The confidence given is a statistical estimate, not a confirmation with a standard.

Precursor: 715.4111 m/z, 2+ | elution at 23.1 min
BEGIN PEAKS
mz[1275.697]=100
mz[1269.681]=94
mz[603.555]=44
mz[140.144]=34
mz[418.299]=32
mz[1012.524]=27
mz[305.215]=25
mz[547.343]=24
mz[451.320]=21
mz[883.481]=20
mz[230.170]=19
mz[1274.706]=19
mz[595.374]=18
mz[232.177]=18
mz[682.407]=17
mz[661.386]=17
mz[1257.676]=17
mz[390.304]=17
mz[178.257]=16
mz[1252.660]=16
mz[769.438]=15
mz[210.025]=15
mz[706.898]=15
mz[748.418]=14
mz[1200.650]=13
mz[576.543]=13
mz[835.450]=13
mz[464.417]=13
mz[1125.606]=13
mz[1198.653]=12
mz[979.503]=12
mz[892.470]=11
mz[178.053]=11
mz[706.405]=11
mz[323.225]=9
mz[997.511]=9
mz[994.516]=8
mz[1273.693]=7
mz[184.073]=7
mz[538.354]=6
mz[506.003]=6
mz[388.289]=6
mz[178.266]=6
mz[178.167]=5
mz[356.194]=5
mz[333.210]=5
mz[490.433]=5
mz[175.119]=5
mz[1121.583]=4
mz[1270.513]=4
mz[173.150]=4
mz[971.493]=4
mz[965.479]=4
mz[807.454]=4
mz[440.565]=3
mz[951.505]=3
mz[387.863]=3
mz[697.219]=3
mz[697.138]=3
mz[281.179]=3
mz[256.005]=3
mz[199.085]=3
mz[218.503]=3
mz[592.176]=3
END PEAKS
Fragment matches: y1 = 451.320, y2 = 538.354, y3 = 595.374, y4 = 682.407, y5 = 769.438, y6 = 883.481, y7 = 1012.524, b1 = 418.299, b2 = 547.343, b3 = 661.386, b4 = 748.418, b5 = 835.450, b6 = 892.470, b7 = 979.503, y7-H2O = 994.516, a1 = 390.304, a5 = 807.454, a7 = 951.505, prec-H2O²⁺ = 706.405, prec-NH3²⁺ = 706.898, tag ion = 305.215
Matches: {"(+304.21)-LENSSGSK(+304.21)": "99%"}
Mods: a TMTpro tag on the N-terminus and a TMTpro tag on K8 | Formula: C48[13C]14H106N12[15N]4O21 | Precursor error: +0.5 ppm | Bonds covered: 7 of 7 | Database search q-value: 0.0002 | From protein: Titin (Ttn, A2ASS6) | Protein's organism: Mus musculus | Neutral mass: 1428.808 Da | Order taken from the database: none

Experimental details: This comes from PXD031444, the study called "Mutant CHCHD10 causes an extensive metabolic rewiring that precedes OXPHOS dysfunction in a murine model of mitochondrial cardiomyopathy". The sample originates from Mus musculus. Recorded for this sample: material: heart. The digesting enzyme was trypsin. Spectra were acquired by HCD fragmentation; the instrument was Orbitrap Fusion Lumos.